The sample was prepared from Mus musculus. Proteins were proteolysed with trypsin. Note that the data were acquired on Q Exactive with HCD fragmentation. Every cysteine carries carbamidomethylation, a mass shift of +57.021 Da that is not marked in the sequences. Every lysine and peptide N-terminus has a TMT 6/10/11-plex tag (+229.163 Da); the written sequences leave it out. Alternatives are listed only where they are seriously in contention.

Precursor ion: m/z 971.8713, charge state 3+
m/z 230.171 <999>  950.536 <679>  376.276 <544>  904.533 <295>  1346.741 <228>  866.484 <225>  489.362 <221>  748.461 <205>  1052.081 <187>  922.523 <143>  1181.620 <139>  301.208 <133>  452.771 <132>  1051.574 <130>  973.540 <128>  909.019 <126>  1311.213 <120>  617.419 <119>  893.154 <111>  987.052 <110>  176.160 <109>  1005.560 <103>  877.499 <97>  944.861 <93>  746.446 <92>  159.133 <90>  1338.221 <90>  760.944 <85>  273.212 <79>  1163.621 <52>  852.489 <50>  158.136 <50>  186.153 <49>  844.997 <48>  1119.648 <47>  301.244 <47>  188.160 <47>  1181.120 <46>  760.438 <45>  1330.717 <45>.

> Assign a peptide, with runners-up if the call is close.
AMKDEEKM(+15.99)ELQEMQLK (very high)

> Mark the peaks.
tag ion 230.171; a1 273.212; b1 301.208; y1 376.276; b4++ 452.771; y2 489.362; y3 617.419; y4 748.461; b7++ 760.438; y5 877.499; b4 904.533; parent-CH4SO+++ 950.536; y6 1005.560; y9-CH4SO 1330.717

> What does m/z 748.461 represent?
m/z 748.461, ion y4, the last 4 residues (MQLK), charge 1+.

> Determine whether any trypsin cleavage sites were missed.
The sequence shows 2: after K3 and K7.

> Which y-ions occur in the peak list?
y1, y2, y3, y4, y5 and y6.